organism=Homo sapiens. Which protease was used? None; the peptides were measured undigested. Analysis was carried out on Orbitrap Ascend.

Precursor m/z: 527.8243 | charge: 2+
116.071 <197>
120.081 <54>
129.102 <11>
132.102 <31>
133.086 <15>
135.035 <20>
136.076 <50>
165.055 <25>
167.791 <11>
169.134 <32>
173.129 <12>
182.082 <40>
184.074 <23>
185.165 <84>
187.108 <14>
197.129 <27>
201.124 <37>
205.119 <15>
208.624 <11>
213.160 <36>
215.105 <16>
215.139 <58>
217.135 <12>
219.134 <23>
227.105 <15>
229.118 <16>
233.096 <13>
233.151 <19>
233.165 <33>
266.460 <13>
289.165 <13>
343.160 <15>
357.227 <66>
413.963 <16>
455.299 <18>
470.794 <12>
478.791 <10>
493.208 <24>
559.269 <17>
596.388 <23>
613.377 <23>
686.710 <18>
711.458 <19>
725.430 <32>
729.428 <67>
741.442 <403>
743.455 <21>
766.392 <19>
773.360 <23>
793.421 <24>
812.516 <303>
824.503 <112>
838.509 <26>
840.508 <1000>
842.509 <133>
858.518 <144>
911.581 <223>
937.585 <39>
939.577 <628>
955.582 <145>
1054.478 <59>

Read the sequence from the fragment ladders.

Precursor m/z = 527.8243, charge = 2+, neutral mass = 1053.634 Da.

y series, C-terminal end first, starting from the mass of water plus a proton (19.018):
y1 116.071: +97.053 = P
y2 215.139: +99.068 = V
y 711.458: +496.319 = a gap of unknown composition
y 858.518: +147.060 = F
y 955.582: +97.064 = P
Difference between MH+ and the last y ion: 99.06 = V

Stepping through the b ions from the N-terminus, beginning from a proton (1.007):
b2 197.129: +196.122 = perhaps P + V (order unknown)
b 613.377: +416.248 = a gap of unknown composition
b 741.442: +128.065 = Q
b 840.508: +99.066 = V
b 939.577: +99.069 = V
From the last b ion to the whole peptide (MH+, less water): 97.05 = P

b 613.377 plus y 711.458 differs from the neutral mass plus two protons by 269.19 = perhaps L/I + R (order unknown)

These steps get as far as VPF<269.19>QVVP, leaving the gaps open.

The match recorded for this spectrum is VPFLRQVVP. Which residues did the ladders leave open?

269.19 Da is LR, whose residues add up to 269.185.
Its calculated mass is 1053.634 Da, and the precursor gives 1053.634.

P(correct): 0.99
Matched peaks:
| m/z | ion |
|---|---|
| 116.071 | y1+ |
| 215.139 | y2+ |
| 711.458 | y6+ |
| 858.518 | y7+ |
| 955.582 | y8+ |
| 197.129 | b2+ |
| 613.377 | b5+ |
| 741.442 | b6+ |
| 840.508 | b7+ |
| 939.577 | b8+ |
| 169.134 | a2+ |
| 812.516 | a7+ |
| 911.581 | a8+ |
| 120.081 | imm F |